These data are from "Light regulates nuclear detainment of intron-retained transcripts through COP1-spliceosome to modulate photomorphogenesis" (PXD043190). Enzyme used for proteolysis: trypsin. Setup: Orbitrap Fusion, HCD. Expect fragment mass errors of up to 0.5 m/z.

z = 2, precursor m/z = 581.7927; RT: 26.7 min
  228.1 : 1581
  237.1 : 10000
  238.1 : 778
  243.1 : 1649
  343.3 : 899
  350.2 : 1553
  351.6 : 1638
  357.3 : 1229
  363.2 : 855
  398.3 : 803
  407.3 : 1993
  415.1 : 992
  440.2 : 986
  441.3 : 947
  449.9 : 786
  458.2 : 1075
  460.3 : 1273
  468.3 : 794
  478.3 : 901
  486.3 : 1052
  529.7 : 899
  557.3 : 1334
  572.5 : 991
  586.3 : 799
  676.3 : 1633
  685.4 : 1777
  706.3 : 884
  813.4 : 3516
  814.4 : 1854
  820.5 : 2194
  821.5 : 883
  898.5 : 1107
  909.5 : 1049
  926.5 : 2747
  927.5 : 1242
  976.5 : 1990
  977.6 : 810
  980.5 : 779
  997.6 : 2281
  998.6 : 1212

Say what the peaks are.
228.1 = b2, 237.1 = y2, 343.3 = b6^2, 350.2 = y3, 357.3 = b3, 407.3 = b7^2, 458.2 = a4, 460.3 = y4-H2O, 468.3 = b4-H2O, 478.3 = y4, 486.3 = b4, 557.3 = b5, 685.4 = b6, 813.4 = b7, 814.4 = b7 isotope, 898.5 = a8, 909.5 = b8-NH3, 926.5 = b8, 927.5 = b8 isotope, 980.5 = b9-NH3, 997.6 = b9, 998.6 = b9 isotope

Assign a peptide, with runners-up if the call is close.
VKEEAQQLAM[Oxidation], probability 99%

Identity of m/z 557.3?
What appears at m/z 557.3 is b5, namely the first 5 residues (VKEEA), charge 1+.